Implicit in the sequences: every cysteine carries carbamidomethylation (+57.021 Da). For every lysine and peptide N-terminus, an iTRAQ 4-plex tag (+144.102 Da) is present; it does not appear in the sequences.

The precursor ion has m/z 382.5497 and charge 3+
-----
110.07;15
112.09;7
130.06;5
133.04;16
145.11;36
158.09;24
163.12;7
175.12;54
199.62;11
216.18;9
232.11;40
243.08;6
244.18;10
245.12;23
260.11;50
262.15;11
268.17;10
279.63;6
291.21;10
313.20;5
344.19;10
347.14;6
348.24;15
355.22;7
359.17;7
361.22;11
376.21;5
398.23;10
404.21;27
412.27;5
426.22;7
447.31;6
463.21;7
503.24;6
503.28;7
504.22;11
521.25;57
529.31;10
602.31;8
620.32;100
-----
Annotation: 291.21 (y1) | 348.24 (y2) | 447.31 (y3) | 426.22 (b3) | 398.23 (a3) | 110.07 (imm(H)) | 133.04 (imm(C(cam))) | 145.11 (cleaved tag)
Suggested sequence: SGHCLVGK 90%
Modified residues: only the fixed ones | Error: +0.5 ppm | Share of listed intensity explained: 17% | Bond coverage: 4 of 7 | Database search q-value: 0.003 | Protein match: Prostate and testis expressed 5 (Pate5, Q9D262) | Residues: 36-43 | Species: Mus musculus | Stretches of unproven order: S1-H3, C4-L5

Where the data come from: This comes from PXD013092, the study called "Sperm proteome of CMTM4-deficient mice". Sample from Mus musculus. The protease here was trypsin. The data come from Q Exactive.